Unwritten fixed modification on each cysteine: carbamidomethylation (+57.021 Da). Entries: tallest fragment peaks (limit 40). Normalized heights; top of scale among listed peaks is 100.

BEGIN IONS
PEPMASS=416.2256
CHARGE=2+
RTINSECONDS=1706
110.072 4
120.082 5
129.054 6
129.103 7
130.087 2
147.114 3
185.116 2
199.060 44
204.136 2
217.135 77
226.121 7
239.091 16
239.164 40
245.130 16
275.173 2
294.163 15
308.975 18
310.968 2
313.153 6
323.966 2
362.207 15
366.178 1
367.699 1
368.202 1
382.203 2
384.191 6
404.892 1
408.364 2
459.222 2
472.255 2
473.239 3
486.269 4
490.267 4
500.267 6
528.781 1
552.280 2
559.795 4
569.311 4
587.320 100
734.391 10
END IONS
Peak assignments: 587.320 y(6); 217.135 a(2); 245.130 b(2); 362.207 y(4); 294.163 y(6)++; 734.391 y(7); 226.121 int. PQ; 129.103 y(1)-H2O; 313.153 int. PQS; 384.191 int. PQSA; 120.082 Imm-F; 569.311 y(6)-H2O; 490.267 y(5); 473.239 y(5)-NH3; 147.114 y(1); 130.087 y(1)-NH3; 275.173 y(3); 472.255 y(5)-H2O; 204.136 y(2); 367.699 y(7)++
Suggested sequence: PFPQSAGK 0.99
PTMs: none | Theoretical neutral mass: 830.4287 Da | Bonds covered: 7 of 7 | Organism: Homo sapiens

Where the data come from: Sample: Homo sapiens. Fragmentation was carried out by HCD.